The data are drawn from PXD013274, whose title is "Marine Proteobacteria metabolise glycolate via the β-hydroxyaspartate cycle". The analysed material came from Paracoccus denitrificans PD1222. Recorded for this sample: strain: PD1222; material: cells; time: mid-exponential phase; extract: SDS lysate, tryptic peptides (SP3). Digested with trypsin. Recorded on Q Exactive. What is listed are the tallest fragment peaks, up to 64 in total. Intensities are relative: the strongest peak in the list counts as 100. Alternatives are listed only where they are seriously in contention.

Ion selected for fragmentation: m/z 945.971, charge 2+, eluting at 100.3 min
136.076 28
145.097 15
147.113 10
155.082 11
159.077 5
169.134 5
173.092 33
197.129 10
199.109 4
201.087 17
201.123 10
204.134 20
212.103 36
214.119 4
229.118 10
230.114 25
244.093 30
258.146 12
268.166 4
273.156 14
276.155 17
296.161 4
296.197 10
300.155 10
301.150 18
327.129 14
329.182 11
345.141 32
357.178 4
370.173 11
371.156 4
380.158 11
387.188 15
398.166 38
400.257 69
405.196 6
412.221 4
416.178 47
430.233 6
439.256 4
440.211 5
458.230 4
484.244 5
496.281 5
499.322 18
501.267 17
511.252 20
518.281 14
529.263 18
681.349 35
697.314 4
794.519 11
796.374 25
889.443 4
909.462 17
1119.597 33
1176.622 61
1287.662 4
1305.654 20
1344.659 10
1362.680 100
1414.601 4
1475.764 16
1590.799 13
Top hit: ATGADIGEGPLLDYLEEK
Assignment confidence: almost certain, 99%
Modified residues: none
Species: Paracoccus denitrificans
Observed mass: 1889.927 Da
Stretches of unproven order: A1-T2, P10-L11
Ion assignments: 147.113 (y1), 276.155 (y2), 405.196 (y3), 518.281 (y4), 681.349 (y5), 796.374 (y6), 909.462 (y7), 1119.597 (y9), 1176.622 (y10), 1305.654 (y11), 1362.680 (y12), 1475.764 (y13), 1590.799 (y14), 173.092 (b2), 230.114 (b3), 301.150 (b4), 416.178 (b5), 529.263 (b6), 258.146 (y2-H2O), 387.188 (y3-H2O), 1287.662 (y11-H2O), 1344.659 (y12-H2O), 155.082 (b2-H2O), 212.103 (b3-H2O), 398.166 (b5-H2O), 511.252 (b6-H2O), 697.314 (b8-H2O), 145.097 (a2), 273.156 (a4), 501.267 (a6), 159.077 (int(TG)), 201.123 (int(DI-CO)), 229.118 (int(DI)), 244.093 (int(GAD)), 268.166 (int(GPL)), 300.155 (int(ADI)), 345.141 (int(TGAD)), 357.178 (int(GADI)), 439.256 (int(PLLD)), 136.076 (imm Y)